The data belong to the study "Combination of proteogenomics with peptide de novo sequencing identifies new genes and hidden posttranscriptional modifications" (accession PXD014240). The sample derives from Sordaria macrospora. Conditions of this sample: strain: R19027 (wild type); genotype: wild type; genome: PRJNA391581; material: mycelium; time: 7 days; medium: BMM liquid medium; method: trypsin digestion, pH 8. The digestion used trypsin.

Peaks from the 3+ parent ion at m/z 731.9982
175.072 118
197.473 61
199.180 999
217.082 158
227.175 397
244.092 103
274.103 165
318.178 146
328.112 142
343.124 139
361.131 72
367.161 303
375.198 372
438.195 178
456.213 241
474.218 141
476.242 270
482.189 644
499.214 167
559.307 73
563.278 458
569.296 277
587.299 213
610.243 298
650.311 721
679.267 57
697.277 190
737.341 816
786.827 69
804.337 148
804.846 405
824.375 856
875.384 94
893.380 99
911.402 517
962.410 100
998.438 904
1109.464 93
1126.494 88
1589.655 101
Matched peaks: 318.178 is y4 | 375.198 is y5 +G | 476.242 is y6 +T | 563.278 is y7 +S | 650.311 is y8 +S | 737.341 is y9 +S | 824.375 is y10 +S | 911.402 is y11 +S | 998.438 is y12 +S | 1126.494 is y13 +Q | 804.337 is y18^2+ | 227.175 is b2 +LI | 587.299 is b6 | 1109.464 is y13-NH3 | 1589.655 is y18-H2O | 569.296 is b6-H2O | 199.180 is a2 | 559.307 is a6 | 175.072 is int SS | 217.082 is int SE | 244.092 is int DQ | 274.103 is int SEG | 328.112 is int PDD | 367.161 is int PGPD | 482.189 is int PGPDD | 610.243 is int PGPDDQ
Candidates, best first:
1. LISEGSPGPDDQSSSSSSTGGGGK, probability 99%
Modifications: none; Formula: C86H140N26O41; Protein match: Uncharacterized protein (SMACR_05741, A0A8S8ZQ24); Position in protein: 414-437; Protein's organism: Sordaria macrospora; Order not fixed by the main ion series: S3-S6, P7-D11, G21-K24